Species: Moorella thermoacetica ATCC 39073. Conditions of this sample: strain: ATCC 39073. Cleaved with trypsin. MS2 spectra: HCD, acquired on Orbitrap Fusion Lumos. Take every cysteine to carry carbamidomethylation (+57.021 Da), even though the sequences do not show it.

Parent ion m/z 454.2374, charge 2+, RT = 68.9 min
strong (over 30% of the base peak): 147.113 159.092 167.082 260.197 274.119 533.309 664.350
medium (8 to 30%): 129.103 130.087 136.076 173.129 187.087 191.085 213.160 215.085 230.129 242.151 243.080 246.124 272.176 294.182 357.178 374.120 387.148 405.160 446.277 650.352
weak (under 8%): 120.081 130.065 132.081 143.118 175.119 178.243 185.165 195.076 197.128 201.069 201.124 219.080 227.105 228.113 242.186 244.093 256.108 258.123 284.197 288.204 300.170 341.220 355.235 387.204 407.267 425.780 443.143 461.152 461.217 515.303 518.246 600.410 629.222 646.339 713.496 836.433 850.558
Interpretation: AWNELFK
Reliability: 0.95
Molecular formula: C44H62N10O11
Theoretical neutral mass: 906.4600 Da
Precursor mass error: +0.3 ppm
Share of listed intensity explained: 22%
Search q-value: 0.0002
Protein: DUF4020 domain-containing protein (Moth_0643, Q2RKR8)
Taxon: Moorella thermoacetica
Order not shown by the fragments: N3-E4
Peaks accounted for:
| m/z | ion |
|---|---|
| 147.113 | y1 |
| 294.182 | y2 |
| 407.267 | y3 |
| 650.352 | y5 |
| 836.433 | y6 |
| 258.123 | b2 |
| 129.103 | y1-H2O |
| 130.087 | y1-NH3 |
| 230.129 | a2 |
| 120.081 | imm(F) |
| 159.092 | imm(W) |